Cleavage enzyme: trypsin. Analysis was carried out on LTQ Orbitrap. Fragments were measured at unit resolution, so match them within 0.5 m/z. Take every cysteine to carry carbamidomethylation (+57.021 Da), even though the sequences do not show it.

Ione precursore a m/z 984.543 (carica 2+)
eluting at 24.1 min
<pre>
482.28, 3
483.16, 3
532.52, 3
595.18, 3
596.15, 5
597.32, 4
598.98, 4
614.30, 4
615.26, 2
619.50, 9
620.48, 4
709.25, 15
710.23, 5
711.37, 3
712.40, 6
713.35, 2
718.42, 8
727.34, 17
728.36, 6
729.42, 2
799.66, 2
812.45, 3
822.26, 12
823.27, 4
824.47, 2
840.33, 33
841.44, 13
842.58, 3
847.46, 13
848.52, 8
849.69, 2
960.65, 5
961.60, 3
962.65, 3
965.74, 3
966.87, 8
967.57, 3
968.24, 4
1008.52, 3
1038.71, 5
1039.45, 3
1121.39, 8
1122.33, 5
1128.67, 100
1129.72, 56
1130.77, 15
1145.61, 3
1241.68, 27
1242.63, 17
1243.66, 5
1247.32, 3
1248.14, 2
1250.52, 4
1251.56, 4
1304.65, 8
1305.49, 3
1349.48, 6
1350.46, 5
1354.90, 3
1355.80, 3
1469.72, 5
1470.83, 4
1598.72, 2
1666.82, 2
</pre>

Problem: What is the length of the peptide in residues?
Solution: Residues: 18.

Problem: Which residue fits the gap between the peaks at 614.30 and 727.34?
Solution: Here the gap is 113.04, a match for leucine or isoleucine (L/I) with its residue mass of 113.08.

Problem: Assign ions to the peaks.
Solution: 1128.67 = y10, 1129.72 = y10 isotope, 840.33 = b8, 1241.68 = y11, 1242.63 = y11 isotope, 727.34 = b7, 709.25 = b7-H2O, 847.46 = y7, 841.44 = b8 isotope, 822.26 = b8-H2O, 619.50 = y5, 848.52 = y7 isotope, 718.42 = y6, 728.36 = b7 isotope, 1469.72 = y13, 596.15 = b6-H2O, 960.65 = y8, 1470.83 = y13 isotope, 823.27 = b8-H2O isotope, 620.48 = y5 isotope, 614.30 = b6, 1250.52 = b12, 1354.90 = y12, 812.45 = a8, 961.60 = y8 isotope, 1008.52 = b10, 482.28 = b5-NH3

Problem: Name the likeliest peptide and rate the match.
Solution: ISAVQDIIPALEVSTQQR, confident